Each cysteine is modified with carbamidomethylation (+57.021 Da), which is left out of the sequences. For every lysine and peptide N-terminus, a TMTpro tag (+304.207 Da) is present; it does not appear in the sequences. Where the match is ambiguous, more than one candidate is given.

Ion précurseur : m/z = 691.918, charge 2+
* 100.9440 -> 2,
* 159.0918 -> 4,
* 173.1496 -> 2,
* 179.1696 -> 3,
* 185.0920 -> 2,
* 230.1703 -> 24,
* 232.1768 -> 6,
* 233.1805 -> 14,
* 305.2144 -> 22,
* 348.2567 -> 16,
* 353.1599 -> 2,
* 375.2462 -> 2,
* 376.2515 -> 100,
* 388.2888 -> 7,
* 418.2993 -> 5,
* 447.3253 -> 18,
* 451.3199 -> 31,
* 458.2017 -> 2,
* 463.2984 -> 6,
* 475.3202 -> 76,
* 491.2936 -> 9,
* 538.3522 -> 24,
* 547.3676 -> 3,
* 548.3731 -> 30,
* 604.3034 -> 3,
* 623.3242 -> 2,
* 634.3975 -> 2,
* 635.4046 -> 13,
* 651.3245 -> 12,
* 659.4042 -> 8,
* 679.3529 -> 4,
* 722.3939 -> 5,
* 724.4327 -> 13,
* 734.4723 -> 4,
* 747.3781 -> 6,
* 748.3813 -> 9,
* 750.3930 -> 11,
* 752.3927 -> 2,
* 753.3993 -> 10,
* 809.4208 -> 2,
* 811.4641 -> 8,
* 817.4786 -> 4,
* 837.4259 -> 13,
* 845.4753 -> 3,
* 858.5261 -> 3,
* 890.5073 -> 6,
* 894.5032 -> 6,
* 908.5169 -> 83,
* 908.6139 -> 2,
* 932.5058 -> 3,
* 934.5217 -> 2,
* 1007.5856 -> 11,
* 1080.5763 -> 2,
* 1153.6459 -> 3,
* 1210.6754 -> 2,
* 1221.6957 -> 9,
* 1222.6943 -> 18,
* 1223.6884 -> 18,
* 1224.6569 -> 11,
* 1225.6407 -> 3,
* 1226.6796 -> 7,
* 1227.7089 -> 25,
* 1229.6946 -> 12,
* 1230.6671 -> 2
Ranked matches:
1) AVPSWSK	99%
Molecular formula: C52[13C]14H105N11[15N]4O16; Theoretical neutral mass: 1381.8215 Da; Explained intensity: 55%; Backbone bonds with an ion: 6 of 6; Neutral mass: 1381.821 Da; Cleavage: one end was not made by the enzyme
Interpreted peaks: 159.0918 [immonium W], 185.0920 [internal PS], 305.2144 [intact tag], 348.2567 [a1], 376.2515 [b1], 447.3253 [a2], 451.3199 [y1], 458.2017 [internal PSWS], 475.3202 [b2], 538.3522 [y2], 659.4042 [b4], 724.4327 [y3], 811.4641 [y4], 890.5073 [y5-H2O], 908.5169 [y5], 1007.5856 [y6]

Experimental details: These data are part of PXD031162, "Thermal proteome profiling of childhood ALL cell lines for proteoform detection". Organism of origin: Homo sapiens. Sample details: material: cells; health: childhood B cell precursor acute lymphoblastic leukemia; extract: soluble protein after heat treatment; fraction: 56. Protease used: trypsin. MS2 spectra: HCD, acquired on Q Exactive HF.